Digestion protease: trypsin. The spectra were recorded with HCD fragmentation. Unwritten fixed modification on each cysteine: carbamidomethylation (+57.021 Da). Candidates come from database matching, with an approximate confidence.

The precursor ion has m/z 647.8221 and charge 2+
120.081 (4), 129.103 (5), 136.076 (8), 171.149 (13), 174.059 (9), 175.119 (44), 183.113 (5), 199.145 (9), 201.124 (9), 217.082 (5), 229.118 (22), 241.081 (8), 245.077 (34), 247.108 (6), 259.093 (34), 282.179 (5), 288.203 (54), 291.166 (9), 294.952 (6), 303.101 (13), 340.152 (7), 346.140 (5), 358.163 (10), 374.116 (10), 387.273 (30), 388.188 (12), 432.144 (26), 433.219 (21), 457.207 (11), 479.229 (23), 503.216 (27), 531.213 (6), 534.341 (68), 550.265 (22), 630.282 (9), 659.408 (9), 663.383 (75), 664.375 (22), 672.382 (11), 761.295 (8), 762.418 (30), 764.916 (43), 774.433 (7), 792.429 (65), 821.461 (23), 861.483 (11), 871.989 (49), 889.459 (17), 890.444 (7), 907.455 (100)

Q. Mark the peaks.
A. 175.12 = y1 +R, 288.20 = y2 +L, 387.27 = y3 +V, 534.34 = y4 +F, 663.38 = y5 +E, 792.43 = y6 +E, 907.46 = y7 +D, 388.19 = b3 +[Gln->pyro-Glu]-QYL, 503.22 = b4 +D, 761.30 = b6 +EE, 247.11 = a2, 201.12 = internal LD-CO, 217.08 = internal DE-CO, 229.12 = internal LD, 241.08 = internal EE-H2O, 245.08 = internal DE, 259.09 = internal EE, 340.15 = internal LDE-H2O, 358.16 = internal LDE, 120.08 = imm. F, 136.08 = imm. Y

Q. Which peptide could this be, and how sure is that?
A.
- [Gln->pyro-Glu]-QYLDEEFVLR | 99%

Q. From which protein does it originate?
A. Serine/threonine-protein kinase Nek2 (NEK2, P51955), residues 106 to 115.

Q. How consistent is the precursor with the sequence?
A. Calc. m/z 647.8193, error +4.3 ppm.

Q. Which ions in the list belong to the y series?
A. y1, y2, y3, y4, y5, y6 and y7.

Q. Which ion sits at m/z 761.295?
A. m/z 761.295 is b6: the first 6 residues (QYLDEE), charge 1+.